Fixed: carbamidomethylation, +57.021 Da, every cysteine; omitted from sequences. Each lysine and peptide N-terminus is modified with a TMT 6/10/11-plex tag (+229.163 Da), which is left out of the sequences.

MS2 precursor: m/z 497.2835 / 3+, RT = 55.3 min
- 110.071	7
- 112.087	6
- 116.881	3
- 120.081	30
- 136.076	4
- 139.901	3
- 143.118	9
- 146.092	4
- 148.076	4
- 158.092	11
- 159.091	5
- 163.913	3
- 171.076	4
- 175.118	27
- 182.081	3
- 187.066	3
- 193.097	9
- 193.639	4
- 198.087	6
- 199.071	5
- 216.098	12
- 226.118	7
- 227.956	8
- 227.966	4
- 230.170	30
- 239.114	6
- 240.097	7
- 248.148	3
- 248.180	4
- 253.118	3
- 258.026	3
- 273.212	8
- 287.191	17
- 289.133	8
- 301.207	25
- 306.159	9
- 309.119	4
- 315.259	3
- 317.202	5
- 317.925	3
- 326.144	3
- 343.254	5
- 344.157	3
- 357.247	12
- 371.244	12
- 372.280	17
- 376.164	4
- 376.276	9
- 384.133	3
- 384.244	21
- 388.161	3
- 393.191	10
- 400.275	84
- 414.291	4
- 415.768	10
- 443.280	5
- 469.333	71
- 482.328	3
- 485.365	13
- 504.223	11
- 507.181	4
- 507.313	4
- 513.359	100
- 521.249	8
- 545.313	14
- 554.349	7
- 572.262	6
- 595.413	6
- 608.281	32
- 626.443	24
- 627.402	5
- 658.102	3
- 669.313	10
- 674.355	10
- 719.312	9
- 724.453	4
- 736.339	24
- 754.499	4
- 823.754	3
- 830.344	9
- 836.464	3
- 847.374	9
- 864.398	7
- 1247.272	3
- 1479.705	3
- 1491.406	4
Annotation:
y1+ +R: 175.118
y2+ +M: 306.159
y3+ +S: 393.191
y4+ +Q: 521.249
y5+ +S: 608.281
y6+ +Q: 736.339
y7+ +Q: 864.398
b1+ +A: 301.207
b2+ +V: 400.275
b3+ +L: 513.359
b4+ +L: 626.443
b5+ +Q: 754.499
y1-NH3+: 158.092
y2-NH3+: 289.133
y3-NH3+: 376.164
y4-NH3+: 504.223
y6-NH3+: 719.312
y7-NH3+: 847.374
a1+: 273.212
a2+: 372.280
a3+: 485.365
internal QS-H2O: 198.087
internal QS: 216.098
internal QQS-H2O: 326.144
internal QQS: 344.157
imm R-NH3: 112.087
cleaved tag: 230.170
Assignment: AVLLQQSQSMR [0.99]
Modifications: only the fixed ones
Formula: C60[13C]4H113N18[15N]O19S
Calculated monoisotopic mass: 1488.8285 Da
Precursor error: +0.1 ppm
Matched intensity: 54%
Bond coverage: 10 of 10
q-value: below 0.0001
Residues the ladder does not order: none

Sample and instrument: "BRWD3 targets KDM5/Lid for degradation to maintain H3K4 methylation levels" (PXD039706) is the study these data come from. Organism of origin: Drosophila melanogaster. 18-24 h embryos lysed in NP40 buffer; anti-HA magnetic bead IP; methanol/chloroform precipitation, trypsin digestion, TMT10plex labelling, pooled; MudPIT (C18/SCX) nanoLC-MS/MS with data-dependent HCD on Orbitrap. The sample: material: embryos; time: 18-24 h after egg laying; extract: anti-HA immunoprecipitation; mixed conditions: BRWD3-HA IP and Oregon-R control IP, 3 replicates each. The protease here was trypsin. Mass spectrometer: Orbitrap Fusion. Fragmentation method: HCD.